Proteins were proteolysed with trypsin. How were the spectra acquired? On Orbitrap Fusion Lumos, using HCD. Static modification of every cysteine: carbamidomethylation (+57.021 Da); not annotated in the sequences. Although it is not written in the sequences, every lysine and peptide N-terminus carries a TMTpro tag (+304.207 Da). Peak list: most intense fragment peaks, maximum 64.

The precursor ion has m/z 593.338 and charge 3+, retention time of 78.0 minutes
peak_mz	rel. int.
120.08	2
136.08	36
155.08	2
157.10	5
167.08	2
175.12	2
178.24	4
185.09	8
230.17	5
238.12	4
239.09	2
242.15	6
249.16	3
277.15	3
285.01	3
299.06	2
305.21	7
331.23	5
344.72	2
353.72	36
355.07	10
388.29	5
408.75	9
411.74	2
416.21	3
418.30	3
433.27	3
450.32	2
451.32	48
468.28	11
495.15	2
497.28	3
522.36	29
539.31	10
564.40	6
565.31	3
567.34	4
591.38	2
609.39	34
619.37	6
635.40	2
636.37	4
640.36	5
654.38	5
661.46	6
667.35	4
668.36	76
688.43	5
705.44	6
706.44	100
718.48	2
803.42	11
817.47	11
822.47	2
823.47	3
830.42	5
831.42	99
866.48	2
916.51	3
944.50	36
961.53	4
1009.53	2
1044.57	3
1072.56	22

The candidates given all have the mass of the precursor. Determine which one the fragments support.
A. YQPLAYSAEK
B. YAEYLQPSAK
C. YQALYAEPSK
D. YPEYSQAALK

B; YAEYLQPSAK. Looking at matched b and y ions, we get 2 for A, 11 for B, 3 for C and 3 for D.

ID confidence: very high
Peaks accounted for: 451.32 [y1 +K], 522.36 [y2 +A], 609.39 [y3 +S], 706.44 [y4 +P], 353.72 [y4²⁺], 468.28 [b1 +Y], 539.31 [b2 +A], 668.36 [b3 +E], 831.42 [b4 +Y], 944.50 [b5 +L], 1072.56 [b6 +Q], 591.38 [y3-H2O], 688.43 [y4-H2O], 344.72 [y4-H2O²⁺], 817.47 [y5-NH3], 408.75 [y5-H2O²⁺], 640.36 [a3], 803.42 [a4], 916.51 [a5], 1044.57 [a6], 157.10 [PS-CO internal], 167.08 [PS-H2O internal], 185.09 [PS internal], 242.15 [LQ internal], 249.16 [YL-CO internal], 277.15 [YL internal], 136.08 [imm(Y)], 305.21 [whole tag]